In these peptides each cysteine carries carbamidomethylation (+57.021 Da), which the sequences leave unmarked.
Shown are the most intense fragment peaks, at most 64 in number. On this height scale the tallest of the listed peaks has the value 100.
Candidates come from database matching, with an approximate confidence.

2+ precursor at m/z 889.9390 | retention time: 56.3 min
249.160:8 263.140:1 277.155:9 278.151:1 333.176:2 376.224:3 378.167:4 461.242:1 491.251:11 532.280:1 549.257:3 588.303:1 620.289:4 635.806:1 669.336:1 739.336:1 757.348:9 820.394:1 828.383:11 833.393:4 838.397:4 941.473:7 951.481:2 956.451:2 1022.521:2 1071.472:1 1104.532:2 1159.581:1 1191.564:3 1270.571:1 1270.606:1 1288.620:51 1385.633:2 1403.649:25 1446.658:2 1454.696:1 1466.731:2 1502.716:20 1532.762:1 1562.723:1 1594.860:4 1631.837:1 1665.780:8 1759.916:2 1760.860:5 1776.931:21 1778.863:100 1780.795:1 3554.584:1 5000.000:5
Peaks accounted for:
333.176,y3 +DAK
549.257,y5 +TD
620.289,y6 +A
757.348,y7 +H
828.383,y8 +A
941.473,y9 +I
1104.532,y10 +Y
1191.564,y11 +S
1288.620,y12 +P
1403.649,y13 +D
1502.716,y14 +V
1665.780,y15 +Y
833.393,y15 2+
277.155,b2 +LY
376.224,b3 +V
491.251,b4 +D
588.303,b5 +P
838.397,b7 +SY
951.481,b8 +I
1022.521,b9 +A
1159.581,b10 +H
739.336,y7-H2O
1270.606,y12-H2O
635.806,y12-H2O 2+
1385.633,y13-H2O
820.394,b7-H2O
249.160,a2
1778.863,p
263.140,internal-YV
378.167,internal-YVD
461.242,internal-PSYI
532.280,internal-PSYIA
669.336,internal-PSYIAH
Proposed peptide: LYVDPSYIAHATDDAK
Certainty: firm, 99%
Alternative assignments: none
Elemental formula: C80H119N19O27 | Mass error: +6.3 ppm | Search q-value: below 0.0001 | Order taken from the database: T12-D13, D14-K16

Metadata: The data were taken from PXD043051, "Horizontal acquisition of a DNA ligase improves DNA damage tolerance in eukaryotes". Sample origin: Adineta vaga. Protease: trypsin. Instrument for these spectra: timsTOF Pro.